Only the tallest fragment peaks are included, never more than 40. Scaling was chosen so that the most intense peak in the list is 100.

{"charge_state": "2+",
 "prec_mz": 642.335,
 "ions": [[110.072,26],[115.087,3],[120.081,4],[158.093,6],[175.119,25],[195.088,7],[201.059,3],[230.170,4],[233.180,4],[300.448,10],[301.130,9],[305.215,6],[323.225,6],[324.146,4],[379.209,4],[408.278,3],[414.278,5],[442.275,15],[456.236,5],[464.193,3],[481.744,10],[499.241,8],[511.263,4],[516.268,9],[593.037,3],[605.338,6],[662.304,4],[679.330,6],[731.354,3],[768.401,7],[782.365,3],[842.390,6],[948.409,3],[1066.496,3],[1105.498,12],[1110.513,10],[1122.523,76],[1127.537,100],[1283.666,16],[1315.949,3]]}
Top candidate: (tmtpro)-HYYHGFR (confident, 99%)
PTMs: a TMTpro tag on the N-terminus
Monoisotopic mass: 1282.6532 Da
Share of listed intensity explained: 37%
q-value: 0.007
Species: Homo sapiens
Matched peaks: imm H (110.072) | y1 (175.119) | precursor (1283.666) | b1 (442.275) | b5²⁺ (481.744) | y4 (516.268) | y4-NH3 (499.241) | b3 (768.401) | y6 (842.390) | b2 (605.338) | y1-NH3 (158.093) | tag ion (305.215) | y5 (679.330) | a1 (414.278) | imm F (120.081) | y3 (379.209) | y5-NH3 (662.304) | int(YYH) (464.193)

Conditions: Species of origin: Homo sapiens. The peptides result from digestion with trypsin. Instrument = Q Exactive HF-X. Multiply charged fragments may be listed at their singly charged m/z, since the data were charge-deconvoluted.